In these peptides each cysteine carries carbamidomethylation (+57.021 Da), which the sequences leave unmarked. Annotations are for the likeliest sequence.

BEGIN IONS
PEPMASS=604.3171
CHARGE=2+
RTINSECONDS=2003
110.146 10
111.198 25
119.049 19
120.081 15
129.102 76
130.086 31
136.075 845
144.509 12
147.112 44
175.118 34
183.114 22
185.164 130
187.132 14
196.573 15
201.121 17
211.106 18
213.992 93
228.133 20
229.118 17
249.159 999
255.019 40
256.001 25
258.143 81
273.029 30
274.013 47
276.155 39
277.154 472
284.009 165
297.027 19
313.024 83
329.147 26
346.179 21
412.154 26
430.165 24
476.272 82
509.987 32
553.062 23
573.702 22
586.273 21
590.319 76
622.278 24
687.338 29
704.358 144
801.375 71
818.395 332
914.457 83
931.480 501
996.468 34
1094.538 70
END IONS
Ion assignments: 147.11 [y1 +K], 276.16 [y2 +E], 476.27 [y4 +SI], 590.32 [y5 +N], 704.36 [y6 +N], 818.40 [y7 +N], 931.48 [y8 +L], 1094.54 [y9 +Y], 277.15 [b2 +LY], 129.10 [y1-H2O], 130.09 [y1-NH3], 258.14 [y2-H2O], 687.34 [y6-NH3], 801.38 [b7-H2O], 914.46 [b8-H2O], 249.16 [a2], 183.11 [internal SI-H2O], 201.12 [internal SI], 228.13 [internal LN], 430.17 [internal NNNS], 136.08 [imm. Y]
Ranking:
1. LYLNNNSIEK (99%)
Matched intensity: 80% | Protein match: Prolargin (PRELP, P51888) | Species: Homo sapiens | Neutral mass: 1206.620 Da | Residues the ladder does not order: S7-I8

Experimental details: Species of origin: Homo sapiens. The fragments were produced by HCD.